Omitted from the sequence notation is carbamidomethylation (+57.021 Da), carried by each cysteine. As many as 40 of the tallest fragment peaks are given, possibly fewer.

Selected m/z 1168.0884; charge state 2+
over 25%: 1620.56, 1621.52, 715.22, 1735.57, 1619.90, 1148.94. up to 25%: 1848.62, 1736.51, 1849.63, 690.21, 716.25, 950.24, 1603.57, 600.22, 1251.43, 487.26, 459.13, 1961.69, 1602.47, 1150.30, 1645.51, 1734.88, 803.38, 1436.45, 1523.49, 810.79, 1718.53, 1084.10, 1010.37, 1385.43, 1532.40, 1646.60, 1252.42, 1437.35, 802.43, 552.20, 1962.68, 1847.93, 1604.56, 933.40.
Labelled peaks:
1620.56 y14
1621.52 y14 isotope
715.22 b6
1735.57 y15
1848.62 y16
1736.51 y15 isotope
1849.63 y16 isotope
690.21 y5
716.25 b6 isotope
950.24 y7
1603.57 y14-17
600.22 b5
1251.43 y10
487.26 b4
459.13 a4
1961.69 y17
1602.47 y14-18
1645.51 b15
803.38 y6
1436.45 y12
1523.49 y13
810.79 y14^2
1718.53 y15-17
1385.43 b13
1646.60 b15 isotope
1252.42 y10 isotope
1437.35 y12 isotope
1962.68 y17 isotope
1604.56 y14-17 isotope
933.40 y7-17
Putative peptide: YPLIIDPSGQATEFIMNEYK(+6) (0.99)
PTMs: a heavy SILAC label on K20
Elemental formula: C101[13C]6H161N23O33S
Theoretical neutral mass: 2334.1549 Da
Mass error: +3.1 ppm
Bonds covered: 10 of 19
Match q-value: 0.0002
Species: Mus musculus
Measured neutral mass: 2334.162 Da

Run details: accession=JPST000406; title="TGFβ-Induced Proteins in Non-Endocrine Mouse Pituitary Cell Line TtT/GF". The sample was taken from Mus musculus. Sample conditions: strain: TtT/GF; material: cultured cells; silac mix: vehicle (light) and SB431542 TGFβ receptor I inhibitor (heavy); fraction: fraction 2. Cleavage enzyme: trypsin. The mass spectrometer was LTQ Orbitrap. The fragment scans are low resolution (about ±0.5 m/z).